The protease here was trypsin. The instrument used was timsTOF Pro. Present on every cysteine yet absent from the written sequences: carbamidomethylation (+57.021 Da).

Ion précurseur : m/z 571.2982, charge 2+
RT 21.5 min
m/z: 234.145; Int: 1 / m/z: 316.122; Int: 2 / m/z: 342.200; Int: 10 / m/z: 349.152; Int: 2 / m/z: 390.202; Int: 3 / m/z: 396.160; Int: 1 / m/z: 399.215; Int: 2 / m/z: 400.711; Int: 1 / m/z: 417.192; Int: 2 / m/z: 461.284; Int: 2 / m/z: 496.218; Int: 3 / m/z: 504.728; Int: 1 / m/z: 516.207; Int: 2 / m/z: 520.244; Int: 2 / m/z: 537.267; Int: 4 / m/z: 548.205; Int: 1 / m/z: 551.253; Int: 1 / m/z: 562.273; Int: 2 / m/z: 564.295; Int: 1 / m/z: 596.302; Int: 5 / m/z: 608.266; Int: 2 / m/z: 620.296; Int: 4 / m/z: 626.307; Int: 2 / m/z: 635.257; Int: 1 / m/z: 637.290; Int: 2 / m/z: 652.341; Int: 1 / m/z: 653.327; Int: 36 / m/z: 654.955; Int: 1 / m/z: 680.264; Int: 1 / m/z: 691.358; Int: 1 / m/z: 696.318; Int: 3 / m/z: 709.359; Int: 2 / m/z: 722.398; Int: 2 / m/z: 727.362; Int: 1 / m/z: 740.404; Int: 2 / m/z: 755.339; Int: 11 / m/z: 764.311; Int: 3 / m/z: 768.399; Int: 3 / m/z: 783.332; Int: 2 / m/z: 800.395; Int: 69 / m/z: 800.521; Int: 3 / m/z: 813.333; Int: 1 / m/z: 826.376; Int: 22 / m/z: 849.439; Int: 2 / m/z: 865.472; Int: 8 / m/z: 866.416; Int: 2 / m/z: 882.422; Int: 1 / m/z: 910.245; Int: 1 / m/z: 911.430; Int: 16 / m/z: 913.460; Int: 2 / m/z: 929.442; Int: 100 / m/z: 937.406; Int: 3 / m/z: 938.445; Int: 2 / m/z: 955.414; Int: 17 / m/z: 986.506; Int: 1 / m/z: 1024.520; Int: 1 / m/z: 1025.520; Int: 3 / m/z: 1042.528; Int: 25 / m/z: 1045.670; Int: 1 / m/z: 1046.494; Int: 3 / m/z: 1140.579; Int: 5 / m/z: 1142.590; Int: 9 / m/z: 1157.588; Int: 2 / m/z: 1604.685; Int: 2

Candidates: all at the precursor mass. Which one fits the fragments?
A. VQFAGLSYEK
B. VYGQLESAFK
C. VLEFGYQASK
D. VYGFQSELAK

Candidate C.

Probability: 99%
Annotation: y2 +SK at 234.145 | y5 +YQA at 596.302 | y6 +G at 653.327 | y7 +F at 800.395 | y8 +E at 929.442 | y9 +L at 1042.528 | b3 +VLE at 342.200 | b6 +FGY at 709.359 | y8-H2O at 911.430 | y9-H2O at 1024.520 | b6-H2O at 691.358 | internal-GYQ at 349.152 | internal-LEF at 390.202 | internal-FGYQ at 496.218